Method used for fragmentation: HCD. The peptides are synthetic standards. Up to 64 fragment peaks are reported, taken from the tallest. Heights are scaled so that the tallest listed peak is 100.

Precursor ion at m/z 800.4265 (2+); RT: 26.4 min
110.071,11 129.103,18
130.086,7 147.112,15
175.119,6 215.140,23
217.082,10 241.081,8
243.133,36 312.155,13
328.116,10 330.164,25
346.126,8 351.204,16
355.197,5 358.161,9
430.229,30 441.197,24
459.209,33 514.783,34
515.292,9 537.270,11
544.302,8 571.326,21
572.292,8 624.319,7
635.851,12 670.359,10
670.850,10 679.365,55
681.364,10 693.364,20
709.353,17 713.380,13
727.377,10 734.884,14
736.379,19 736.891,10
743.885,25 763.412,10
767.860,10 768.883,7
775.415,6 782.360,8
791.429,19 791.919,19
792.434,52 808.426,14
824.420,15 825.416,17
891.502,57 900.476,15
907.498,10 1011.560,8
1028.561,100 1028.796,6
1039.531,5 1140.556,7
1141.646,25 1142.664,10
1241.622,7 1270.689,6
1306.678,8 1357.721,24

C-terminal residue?
K, that is, lysine.

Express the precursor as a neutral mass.
(m/z − 1.00728) × 2 = 1598.838 Da.

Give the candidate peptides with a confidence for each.
IESEIHVVRGEGFK
Confidence in the match: secure

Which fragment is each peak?
110.071 = immonium H, 129.103 = y1-H2O, 130.086 = y1-NH3, 147.112 = y1, 215.140 = a2, 217.082 = int ES, 243.133 = b2, 312.155 = b3-H2O, 328.116 = int ESE-H2O, 330.164 = b3, 346.126 = int ESE, 351.204 = y3, 441.197 = b4-H2O, 459.209 = b4, 514.783 = y9++, 537.270 = y5, 571.326 = y10++, 572.292 = b5, 635.851 = y11++, 670.359 = y12-H2O++, 670.850 = y12-NH3++, 679.365 = y12++, 693.364 = y6, 709.353 = b6, 727.377 = b13++, 734.884 = y13-H2O++, 743.885 = y13++, 775.415 = y7-NH3, 791.429 = prec-H2O++, 791.919 = prec-NH3++, 792.434 = y7, 808.426 = b7, 891.502 = y8, 907.498 = b8, 1028.561 = y9, 1141.646 = y10, 1270.689 = y11, 1306.678 = b12, 1357.721 = y12

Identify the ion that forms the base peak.
m/z 1028.561 is assigned as y9, that is, the last 9 residues (HVVRGEGFK), charge 1+.

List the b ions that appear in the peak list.
b2, b3, b4, b5, b6, b7, b8, b12 and b13.

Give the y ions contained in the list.
y1, y3, y5, y6, y7, y8, y9, y10, y11, y12 and y13.

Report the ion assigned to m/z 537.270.
Assignment for m/z 537.270: y5, i.e. the last 5 residues (GEGFK), charge 1+.